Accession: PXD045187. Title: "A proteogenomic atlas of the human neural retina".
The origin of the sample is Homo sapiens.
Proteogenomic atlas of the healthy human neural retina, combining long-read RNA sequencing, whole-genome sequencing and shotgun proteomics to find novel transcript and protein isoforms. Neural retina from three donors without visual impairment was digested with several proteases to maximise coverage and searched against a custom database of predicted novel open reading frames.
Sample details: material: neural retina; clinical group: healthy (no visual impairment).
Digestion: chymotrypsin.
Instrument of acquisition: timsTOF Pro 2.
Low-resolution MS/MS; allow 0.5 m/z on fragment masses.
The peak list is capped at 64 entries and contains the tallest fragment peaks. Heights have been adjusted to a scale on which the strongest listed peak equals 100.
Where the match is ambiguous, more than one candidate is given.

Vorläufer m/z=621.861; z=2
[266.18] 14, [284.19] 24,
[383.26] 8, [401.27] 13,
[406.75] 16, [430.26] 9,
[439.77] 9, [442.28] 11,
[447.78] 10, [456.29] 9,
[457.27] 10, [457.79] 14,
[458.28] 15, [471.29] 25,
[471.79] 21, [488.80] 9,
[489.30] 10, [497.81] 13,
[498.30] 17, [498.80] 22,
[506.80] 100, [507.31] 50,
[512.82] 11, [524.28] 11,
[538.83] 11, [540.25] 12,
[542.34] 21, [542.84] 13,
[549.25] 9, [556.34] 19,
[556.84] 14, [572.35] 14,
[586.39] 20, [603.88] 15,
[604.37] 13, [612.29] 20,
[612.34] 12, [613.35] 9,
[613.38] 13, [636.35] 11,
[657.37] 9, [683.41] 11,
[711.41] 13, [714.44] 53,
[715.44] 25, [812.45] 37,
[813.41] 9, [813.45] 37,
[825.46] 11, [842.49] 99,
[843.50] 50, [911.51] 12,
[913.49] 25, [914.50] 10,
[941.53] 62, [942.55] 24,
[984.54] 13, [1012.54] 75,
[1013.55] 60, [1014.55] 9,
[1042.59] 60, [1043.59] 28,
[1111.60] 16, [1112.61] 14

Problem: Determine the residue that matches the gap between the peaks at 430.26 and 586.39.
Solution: The distance between the peaks is 156.13, which fits the residue mass of arginine (R), 156.10.

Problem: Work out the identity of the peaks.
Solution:
b3-H2O or y3-H2O	284.19
b4-H2O	383.26
b4	401.27
y5	430.26
y9 2+ or b9 2+	471.29
b10 2+	506.80
y11 2+	572.35
y6	586.39
b6	657.37
y7	714.44
y7 isotope	715.44
y8-NH3	825.46
y8	842.49
y8 isotope	843.50
y9	941.53
y9 isotope	942.55
b10	1012.54
b10 isotope	1013.55
y10	1042.59
y10 isotope	1043.59
b11	1111.60
b11 isotope	1112.61

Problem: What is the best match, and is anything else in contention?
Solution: VTTVQQRGAAVI
Posterior probability: 99%

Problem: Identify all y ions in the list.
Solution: y5, y6, y7, y8, y9, y10 and y11.

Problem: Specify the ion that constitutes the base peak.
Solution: Ion: b10 2+. m/z: 506.80. Corresponds to the first 10 residues (VTTVQQRGAA), charge 2+.

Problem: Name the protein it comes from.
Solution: Malate dehydrogenase, cytoplasmic (MDH1, P40925), residues 224 to 235.

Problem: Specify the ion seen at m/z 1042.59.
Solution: m/z: 1042.59 | Ion: y10 | Description: the last 10 residues (TVQQRGAAVI), charge 1+